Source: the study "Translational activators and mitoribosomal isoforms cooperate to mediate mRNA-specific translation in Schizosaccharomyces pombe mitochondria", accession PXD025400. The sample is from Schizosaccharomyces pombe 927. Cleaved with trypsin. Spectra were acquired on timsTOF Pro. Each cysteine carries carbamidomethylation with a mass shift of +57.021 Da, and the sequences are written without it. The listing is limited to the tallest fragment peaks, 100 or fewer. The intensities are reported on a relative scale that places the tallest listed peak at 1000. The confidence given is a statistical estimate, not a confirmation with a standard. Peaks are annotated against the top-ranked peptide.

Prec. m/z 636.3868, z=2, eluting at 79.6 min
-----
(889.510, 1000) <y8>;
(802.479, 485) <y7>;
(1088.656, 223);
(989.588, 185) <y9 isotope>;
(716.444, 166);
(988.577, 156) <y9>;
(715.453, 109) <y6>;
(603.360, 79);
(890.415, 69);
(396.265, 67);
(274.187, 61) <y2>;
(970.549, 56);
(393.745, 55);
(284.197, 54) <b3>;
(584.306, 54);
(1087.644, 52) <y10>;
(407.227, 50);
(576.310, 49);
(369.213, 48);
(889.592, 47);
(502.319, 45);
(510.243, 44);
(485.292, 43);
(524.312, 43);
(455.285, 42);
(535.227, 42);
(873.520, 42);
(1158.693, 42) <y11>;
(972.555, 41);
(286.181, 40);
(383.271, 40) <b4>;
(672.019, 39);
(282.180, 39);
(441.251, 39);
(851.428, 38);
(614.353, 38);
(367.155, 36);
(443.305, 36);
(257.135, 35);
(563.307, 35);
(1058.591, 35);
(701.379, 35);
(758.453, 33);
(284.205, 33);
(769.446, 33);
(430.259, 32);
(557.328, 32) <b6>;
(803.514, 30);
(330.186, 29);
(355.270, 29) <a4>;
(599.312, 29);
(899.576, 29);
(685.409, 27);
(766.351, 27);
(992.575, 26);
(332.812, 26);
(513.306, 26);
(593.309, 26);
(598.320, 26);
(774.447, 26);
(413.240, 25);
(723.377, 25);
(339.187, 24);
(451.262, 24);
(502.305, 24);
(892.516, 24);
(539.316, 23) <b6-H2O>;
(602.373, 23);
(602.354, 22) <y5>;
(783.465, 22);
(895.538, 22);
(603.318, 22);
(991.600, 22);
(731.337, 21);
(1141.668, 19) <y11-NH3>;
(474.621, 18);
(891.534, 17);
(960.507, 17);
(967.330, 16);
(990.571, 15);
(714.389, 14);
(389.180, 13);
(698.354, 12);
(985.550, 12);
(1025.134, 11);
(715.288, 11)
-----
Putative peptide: LAVVSSITNIVR (high)
Molecular formula: C56H102N16O17 | Monoisotopic mass: 1270.7609 Da | Precursor mass error: -1.4 ppm | Explained intensity: 47% | Backbone bonds with an ion: 8 of 11 | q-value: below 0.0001 | Taxon: Schizosaccharomyces pombe